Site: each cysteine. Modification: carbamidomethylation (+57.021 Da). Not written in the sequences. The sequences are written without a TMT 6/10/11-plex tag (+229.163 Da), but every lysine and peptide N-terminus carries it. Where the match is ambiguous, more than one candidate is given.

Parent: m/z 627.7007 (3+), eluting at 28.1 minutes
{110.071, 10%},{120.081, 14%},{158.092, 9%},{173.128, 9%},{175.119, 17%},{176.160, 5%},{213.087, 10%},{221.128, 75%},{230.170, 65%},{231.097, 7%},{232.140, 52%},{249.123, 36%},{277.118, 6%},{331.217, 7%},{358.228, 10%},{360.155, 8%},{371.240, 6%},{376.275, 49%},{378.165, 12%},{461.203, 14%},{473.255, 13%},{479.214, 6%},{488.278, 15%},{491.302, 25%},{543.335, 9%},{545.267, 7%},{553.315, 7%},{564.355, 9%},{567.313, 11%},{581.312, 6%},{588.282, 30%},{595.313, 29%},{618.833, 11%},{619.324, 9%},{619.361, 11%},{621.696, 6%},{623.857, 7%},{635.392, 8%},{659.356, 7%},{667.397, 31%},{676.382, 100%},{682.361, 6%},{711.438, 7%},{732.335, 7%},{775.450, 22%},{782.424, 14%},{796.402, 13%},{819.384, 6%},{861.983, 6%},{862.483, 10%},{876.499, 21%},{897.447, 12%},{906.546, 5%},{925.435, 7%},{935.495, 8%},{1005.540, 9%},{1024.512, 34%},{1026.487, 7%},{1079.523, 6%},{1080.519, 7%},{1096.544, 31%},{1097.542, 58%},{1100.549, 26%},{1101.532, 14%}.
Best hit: KEGSDGTLATSK
Reliability: high
Modifications: only the fixed ones
Molecular formula: C72[13C]12H144N17[15N]3O27
Monoisotopic mass: 1880.0823 Da
Precursor error: -1.1 ppm
Explained intensity: 16%
Bonds covered: 5 of 11
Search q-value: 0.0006
Stretches of unproven order: K1-D5, G6-T7, T10-S11
Peak identities: 230.170 -> intact tag; 376.275 -> y1; 488.278 -> b5 2+; 564.355 -> y3; 567.313 -> b7 2+; 621.696 -> p-H2O 3+; 623.857 -> b8 2+; 635.392 -> y4; 906.546 -> y7
Likely also present: TSYTNLDGR/2 at m/z 628.33, with 175.119 -> y1; 232.140 -> y2; 581.312 -> b3; 682.361 -> b4; 796.402 -> b5; 925.435 -> y8; 1024.512 -> b7

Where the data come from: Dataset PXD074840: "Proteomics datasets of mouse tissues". Taxon: Mus musculus. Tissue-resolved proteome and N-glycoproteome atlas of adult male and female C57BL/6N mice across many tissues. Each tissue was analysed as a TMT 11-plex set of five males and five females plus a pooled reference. Sample details: strain: C57BL/6N; sex: male and female mixed in TMT set. Peptides were produced with trypsin as the protease. Instrument: Orbitrap Exploris 240 (fragmentation by HCD).